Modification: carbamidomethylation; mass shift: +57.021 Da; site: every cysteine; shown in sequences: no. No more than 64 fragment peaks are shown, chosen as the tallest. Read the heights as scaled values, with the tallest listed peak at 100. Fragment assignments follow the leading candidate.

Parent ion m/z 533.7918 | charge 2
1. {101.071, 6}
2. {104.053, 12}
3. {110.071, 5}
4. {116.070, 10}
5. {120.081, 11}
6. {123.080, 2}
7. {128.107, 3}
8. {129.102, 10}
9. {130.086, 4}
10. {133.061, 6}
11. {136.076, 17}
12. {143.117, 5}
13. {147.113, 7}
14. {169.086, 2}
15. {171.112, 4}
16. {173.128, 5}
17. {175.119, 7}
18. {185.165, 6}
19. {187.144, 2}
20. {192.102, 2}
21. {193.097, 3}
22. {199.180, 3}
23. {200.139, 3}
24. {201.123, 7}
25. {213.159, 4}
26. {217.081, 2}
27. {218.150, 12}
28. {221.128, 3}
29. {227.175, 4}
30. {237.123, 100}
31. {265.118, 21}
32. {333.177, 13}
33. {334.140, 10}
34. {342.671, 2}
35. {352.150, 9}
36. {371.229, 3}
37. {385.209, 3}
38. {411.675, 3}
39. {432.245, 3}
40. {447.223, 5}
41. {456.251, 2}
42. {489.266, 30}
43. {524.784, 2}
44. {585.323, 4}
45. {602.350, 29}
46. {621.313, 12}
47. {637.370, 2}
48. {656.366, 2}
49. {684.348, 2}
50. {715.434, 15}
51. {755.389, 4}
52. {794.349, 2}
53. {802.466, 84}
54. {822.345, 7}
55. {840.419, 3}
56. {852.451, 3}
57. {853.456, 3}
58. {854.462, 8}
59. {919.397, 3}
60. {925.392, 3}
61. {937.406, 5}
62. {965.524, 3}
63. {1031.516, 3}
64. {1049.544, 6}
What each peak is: [(129.102, "y1-H2O"), (130.086, "y1-NH3"), (136.076, "Y immonium"), (143.117, "internal LG-CO"), (147.113, "y1"), (171.112, "internal LG"), (199.180, "internal LL-CO"), (200.139, "y2-H2O"), (201.123, "y2-NH3"), (218.150, "y2"), (227.175, "internal LL"), (237.123, "a2"), (265.118, "b2"), (333.177, "y3"), (334.140, "b3-H2O"), (352.150, "b3"), (371.229, "internal SLLG"), (385.209, "internal LGVD"), (432.245, "y4"), (447.223, "b4-H2O"), (489.266, "y5"), (524.784, "p-H2O(2+)"), (585.323, "y6-NH3"), (602.350, "y6"), (715.434, "y7"), (802.466, "y8"), (965.524, "y9")]
Best hit: TYSLLGVDAK
P(correct): 99%
Modifications: none
Chemical formula: C48H79N11O16
Theoretical neutral mass: 1065.5706 Da
Precursor error: -1.5 ppm
Cleavages seen: 9 of 9
Observed mass: 1065.569 Da
Cleavage: one end was not made by the enzyme

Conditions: Taxon: Nicotiana benthamiana. Digestion of the proteins employed trypsin. Where isotope peaks gave a fragment's charge, it was converted to its singly charged m/z.